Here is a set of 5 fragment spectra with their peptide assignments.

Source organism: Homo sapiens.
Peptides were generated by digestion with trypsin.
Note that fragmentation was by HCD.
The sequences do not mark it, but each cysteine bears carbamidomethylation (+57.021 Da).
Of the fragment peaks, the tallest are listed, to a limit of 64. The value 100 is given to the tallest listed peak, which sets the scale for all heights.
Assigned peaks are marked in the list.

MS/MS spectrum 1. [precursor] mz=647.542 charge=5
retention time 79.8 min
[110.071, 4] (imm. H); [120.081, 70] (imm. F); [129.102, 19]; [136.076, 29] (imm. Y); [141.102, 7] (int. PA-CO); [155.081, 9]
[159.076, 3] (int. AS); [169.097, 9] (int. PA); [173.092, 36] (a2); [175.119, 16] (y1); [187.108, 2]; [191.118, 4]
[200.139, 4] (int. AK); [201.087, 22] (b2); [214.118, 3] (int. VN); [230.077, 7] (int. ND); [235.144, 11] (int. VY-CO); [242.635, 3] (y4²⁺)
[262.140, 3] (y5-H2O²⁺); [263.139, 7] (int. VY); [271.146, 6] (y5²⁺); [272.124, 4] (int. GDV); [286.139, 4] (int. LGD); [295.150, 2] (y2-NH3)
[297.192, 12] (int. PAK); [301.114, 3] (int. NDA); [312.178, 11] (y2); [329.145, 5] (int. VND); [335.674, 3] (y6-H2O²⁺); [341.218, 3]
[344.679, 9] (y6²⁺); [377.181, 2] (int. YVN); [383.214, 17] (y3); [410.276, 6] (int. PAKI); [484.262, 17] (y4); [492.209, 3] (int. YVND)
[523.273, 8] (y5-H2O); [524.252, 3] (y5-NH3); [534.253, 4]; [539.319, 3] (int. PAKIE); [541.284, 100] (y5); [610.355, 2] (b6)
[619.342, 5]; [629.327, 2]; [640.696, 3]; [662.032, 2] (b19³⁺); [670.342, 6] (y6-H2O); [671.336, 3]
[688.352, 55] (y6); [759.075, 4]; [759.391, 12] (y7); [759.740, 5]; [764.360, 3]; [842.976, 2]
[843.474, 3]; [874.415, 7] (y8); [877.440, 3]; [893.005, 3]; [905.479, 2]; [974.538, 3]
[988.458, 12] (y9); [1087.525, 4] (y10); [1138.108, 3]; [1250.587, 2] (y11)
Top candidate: AEPAKIEAFRASLSKLGDVYVNDAFGTAHR, 90%

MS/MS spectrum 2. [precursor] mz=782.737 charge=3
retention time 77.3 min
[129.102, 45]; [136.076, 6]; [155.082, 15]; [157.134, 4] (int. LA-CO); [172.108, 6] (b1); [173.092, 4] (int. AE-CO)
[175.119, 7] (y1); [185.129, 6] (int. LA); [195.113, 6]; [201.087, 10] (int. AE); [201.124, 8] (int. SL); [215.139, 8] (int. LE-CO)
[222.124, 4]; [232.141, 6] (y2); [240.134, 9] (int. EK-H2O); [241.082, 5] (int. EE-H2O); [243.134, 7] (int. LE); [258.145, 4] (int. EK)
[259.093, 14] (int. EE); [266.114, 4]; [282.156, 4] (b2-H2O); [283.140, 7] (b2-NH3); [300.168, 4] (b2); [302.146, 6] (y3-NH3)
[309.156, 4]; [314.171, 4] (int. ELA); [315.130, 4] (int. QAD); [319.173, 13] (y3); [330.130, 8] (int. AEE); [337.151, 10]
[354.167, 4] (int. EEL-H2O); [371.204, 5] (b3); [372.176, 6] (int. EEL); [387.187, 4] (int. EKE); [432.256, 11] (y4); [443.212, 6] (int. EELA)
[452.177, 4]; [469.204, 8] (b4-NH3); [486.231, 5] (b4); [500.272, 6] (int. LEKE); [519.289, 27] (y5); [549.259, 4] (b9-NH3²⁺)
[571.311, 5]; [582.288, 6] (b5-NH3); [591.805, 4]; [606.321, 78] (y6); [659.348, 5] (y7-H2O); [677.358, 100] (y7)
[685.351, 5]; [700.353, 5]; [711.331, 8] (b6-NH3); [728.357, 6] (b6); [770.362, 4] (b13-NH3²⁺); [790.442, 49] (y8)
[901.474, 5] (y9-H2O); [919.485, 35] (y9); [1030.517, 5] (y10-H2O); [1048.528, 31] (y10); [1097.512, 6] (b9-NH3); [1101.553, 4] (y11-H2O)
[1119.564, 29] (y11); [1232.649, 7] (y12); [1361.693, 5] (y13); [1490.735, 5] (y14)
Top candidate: (carb)-KQADLEKEELAEELASSLSGR, 99%

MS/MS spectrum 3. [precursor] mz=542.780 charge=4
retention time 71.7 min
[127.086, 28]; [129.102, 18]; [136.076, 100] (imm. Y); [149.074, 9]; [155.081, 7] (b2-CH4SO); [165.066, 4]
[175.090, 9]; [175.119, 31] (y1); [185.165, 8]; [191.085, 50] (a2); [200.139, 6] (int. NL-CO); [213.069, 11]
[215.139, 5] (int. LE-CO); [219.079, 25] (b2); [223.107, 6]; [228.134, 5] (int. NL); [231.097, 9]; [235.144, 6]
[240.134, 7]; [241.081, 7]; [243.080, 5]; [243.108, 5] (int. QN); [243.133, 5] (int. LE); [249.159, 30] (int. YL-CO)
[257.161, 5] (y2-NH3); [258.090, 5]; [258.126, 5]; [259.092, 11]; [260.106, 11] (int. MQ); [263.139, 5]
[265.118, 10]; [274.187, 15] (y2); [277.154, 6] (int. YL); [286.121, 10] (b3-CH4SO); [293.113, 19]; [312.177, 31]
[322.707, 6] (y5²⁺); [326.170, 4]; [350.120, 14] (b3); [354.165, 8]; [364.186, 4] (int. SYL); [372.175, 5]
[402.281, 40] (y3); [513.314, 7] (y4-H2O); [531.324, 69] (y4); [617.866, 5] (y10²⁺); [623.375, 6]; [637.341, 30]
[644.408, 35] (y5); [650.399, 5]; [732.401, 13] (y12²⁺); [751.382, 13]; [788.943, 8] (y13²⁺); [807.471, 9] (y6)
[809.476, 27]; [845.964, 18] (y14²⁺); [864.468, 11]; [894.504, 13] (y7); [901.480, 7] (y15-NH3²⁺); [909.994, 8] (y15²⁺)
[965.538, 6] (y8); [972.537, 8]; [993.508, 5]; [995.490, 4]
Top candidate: M(ox)AMQNLNDRLASYLEKVR, 95%

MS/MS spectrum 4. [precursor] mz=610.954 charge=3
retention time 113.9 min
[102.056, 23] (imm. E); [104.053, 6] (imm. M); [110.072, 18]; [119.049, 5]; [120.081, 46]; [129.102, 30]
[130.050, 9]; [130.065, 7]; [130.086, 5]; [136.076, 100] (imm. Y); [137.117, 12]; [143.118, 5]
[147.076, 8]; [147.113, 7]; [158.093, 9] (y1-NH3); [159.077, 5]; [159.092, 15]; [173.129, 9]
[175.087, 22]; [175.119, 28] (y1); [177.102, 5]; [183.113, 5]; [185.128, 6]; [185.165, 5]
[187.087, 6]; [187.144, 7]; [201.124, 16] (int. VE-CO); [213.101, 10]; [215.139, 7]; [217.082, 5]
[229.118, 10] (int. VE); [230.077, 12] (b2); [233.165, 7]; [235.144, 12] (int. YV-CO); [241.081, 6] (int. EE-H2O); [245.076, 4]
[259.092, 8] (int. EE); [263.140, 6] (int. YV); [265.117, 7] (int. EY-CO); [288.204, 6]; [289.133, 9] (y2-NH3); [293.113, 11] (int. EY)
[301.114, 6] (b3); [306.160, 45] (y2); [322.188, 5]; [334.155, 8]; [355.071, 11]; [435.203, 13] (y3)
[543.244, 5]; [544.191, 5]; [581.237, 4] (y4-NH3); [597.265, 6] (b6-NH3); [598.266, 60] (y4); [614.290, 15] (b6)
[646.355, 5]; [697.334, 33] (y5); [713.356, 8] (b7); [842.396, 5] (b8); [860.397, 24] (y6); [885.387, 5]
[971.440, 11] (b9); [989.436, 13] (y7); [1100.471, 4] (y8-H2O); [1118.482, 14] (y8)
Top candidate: NDAKNAVEEYVYEMR, 99%

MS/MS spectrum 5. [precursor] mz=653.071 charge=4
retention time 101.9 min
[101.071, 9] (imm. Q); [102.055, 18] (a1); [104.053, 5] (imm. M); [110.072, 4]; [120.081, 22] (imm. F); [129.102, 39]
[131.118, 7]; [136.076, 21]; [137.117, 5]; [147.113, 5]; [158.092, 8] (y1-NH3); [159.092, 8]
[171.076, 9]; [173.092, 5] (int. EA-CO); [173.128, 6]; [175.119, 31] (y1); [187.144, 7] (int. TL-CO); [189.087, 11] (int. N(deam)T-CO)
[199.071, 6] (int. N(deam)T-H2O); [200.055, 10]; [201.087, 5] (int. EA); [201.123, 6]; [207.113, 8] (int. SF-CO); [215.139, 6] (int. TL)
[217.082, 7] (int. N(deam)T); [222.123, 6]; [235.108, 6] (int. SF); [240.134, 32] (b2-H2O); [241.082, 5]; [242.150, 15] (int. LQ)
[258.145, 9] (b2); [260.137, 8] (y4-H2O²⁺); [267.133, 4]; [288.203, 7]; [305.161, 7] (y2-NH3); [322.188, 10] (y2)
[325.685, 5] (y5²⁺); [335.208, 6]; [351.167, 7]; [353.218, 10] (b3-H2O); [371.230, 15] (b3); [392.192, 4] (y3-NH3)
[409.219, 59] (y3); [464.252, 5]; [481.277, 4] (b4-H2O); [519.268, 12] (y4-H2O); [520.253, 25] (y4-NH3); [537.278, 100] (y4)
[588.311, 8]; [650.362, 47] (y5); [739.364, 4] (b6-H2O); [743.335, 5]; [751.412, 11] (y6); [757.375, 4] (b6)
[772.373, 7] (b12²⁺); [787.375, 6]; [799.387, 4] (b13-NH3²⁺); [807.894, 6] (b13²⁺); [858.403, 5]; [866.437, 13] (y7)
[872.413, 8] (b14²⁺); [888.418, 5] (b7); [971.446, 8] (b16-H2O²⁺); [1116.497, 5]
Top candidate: EKLQEEMLQREEAEN(deam)TLQSFR, 99%